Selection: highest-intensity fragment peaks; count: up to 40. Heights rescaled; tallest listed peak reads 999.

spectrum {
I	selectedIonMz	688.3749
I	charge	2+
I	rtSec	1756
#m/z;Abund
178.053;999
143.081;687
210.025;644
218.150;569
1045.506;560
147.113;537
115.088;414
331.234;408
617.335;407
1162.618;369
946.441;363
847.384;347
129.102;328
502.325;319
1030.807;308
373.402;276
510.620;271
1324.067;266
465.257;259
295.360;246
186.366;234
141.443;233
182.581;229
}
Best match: AAASSSEKDVVLAK, almost certain
Calculated mass: 1374.7355 Da; Precursor error: -0.2 ppm; Intensity explained: 54%; Cleavages seen: 7 of 13; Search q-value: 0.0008
Peak identities:
115.088: a2
129.102: y1-H2O
143.081: b2
147.113: y1
218.150: y2
331.234: y3
617.335: y12^2+
847.384: b9
946.441: b10
1045.506: b11
1162.618: y11

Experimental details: Digestion protease: trypsin. The mass spectrometer used was Q Exactive, with HCD as the fragmentation method.